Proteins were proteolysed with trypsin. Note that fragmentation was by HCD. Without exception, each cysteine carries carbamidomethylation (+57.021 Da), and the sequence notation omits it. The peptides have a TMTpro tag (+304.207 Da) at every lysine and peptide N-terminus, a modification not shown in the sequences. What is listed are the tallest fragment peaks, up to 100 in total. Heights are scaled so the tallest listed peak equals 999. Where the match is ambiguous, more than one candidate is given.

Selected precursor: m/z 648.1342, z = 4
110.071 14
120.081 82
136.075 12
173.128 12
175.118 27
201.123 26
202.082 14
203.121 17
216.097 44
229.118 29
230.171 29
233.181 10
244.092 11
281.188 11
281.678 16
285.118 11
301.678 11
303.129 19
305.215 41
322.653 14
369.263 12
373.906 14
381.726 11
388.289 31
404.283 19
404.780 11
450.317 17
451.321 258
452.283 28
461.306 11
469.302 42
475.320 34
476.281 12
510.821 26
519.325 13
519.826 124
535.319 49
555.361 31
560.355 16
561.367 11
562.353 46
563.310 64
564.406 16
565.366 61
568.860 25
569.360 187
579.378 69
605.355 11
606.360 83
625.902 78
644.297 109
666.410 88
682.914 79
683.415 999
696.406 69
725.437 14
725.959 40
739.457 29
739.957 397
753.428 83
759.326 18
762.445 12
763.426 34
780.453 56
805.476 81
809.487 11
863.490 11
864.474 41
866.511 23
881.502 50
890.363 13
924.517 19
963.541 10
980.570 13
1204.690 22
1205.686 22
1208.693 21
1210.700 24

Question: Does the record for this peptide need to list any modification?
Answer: Nope.

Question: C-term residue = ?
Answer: It is lysine (K).

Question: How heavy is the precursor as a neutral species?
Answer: Take the m/z, subtract 1.00728, multiply what remains by 4, and you get 2588.508 Da.

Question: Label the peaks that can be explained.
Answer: 683.415: b7 2+, 739.957: b8 2+, 451.321: y1, 569.360: b5 2+, 519.826: b4 2+, 666.410: y3, 805.476: b9 2+, 625.902: b6 2+, 579.378: y2, 780.453: y4, 881.502: y5, 562.353: y2-NH3, 216.097: TN internal, 469.302: b3 2+, 305.215: whole tag, 864.474: y5-NH3, 763.426: y4-NH3, 229.118: LD internal, 510.821: b4-H2O 2+, 201.123: TV internal, 303.129: TNS internal, 560.355: b5-H2O 2+, 281.678: y2-NH3 2+, 202.082: NS internal, 980.570: y6, 762.445: y4-H2O, 369.263: b1 2+, 173.128: TV-CO internal, 404.780: b2 2+, 863.490: y5-H2O, 561.367: y2-H2O, 381.726: y4-H2O 2+, 285.118: TNS-H2O internal, 963.541: y6-NH3

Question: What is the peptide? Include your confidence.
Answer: KAETVLDLMVTNSQK, 99%

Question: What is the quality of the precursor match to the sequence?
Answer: Calculated m/z: 648.1330; error: +1.8 ppm.

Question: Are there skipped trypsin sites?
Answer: The enzyme failed to cut after K1, giving a count of 1.

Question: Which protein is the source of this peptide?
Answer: Ankyrin repeat and SOCS box protein 6 (ASB6, Q9NWX5), residues 325 to 339.

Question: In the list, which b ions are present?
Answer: b1, b2, b3, b4, b5, b6, b7, b8 and b9.